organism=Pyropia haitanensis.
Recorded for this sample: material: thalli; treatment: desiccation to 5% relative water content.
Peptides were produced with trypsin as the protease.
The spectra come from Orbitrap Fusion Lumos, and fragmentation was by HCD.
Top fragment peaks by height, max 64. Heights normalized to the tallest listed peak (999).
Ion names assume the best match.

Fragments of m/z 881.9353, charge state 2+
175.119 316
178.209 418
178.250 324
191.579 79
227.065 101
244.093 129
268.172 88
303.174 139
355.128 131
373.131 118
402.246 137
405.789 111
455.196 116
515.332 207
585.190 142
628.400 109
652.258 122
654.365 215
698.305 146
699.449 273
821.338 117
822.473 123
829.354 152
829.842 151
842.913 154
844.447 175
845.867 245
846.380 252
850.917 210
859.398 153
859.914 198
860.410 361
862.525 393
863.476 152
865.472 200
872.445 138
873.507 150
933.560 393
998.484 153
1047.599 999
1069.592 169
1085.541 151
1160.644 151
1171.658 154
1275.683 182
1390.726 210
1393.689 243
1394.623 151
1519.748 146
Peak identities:
1047.60	y9
862.53	y7
933.56	y8
175.12	y1
699.45	y6
1390.73	y12
515.33	y4
1275.68	y11
303.17	y2
402.25	y3
355.13	b3-18
373.13	b3
227.07	b2-18
Putative peptide: EDQDDINAYALLVQR
Est. probability: 99%
Calculated mass: 1761.8533 Da
Bonds covered: 10 of 14
Residues the ladder does not order: E1-Q3, D5-I6, A10-L11